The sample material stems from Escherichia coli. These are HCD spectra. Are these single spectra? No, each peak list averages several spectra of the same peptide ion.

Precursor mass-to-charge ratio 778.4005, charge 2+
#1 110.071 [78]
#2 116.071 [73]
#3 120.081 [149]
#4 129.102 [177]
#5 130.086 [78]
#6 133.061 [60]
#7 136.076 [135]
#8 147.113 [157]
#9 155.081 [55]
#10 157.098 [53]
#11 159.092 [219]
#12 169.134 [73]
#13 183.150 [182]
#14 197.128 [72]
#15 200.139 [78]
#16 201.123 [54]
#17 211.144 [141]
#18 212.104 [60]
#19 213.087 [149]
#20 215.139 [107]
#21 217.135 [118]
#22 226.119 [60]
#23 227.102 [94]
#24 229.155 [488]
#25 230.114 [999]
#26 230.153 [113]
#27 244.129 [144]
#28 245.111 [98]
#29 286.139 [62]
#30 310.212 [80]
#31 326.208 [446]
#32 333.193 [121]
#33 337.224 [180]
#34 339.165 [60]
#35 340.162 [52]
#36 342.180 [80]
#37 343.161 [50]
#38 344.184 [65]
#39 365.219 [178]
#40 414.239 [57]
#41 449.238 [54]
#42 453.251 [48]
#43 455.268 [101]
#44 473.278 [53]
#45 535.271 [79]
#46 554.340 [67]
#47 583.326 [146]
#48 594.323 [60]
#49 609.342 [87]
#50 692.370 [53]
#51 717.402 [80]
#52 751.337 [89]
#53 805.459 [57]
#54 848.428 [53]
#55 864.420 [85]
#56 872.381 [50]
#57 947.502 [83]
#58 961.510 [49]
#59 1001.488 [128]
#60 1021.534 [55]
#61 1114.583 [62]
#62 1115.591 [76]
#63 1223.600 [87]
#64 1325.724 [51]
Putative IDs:
#1 GVDGLLHITDMAWK (prob. 0.99)
Modifications: none | Chemical formula: C70H110N18O20S | Calculated mass: 1554.7864 Da | Explained intensity: 23% | Order not shown by the fragments: G1-V2, D3-L5, T9-D10, M11-A12
Fragment ions:
110.07	imm(H)
129.10	a2
130.09	y1-NH3
147.11	y1
157.10	b2
159.09	imm(W)
244.13	a3
286.14	internal-DGL
333.19	y2
535.27	y4
692.37	b7
805.46	b8
1001.49	y8
1021.53	b10
1114.58	y9
1115.59	y9 isotope
1223.60	b12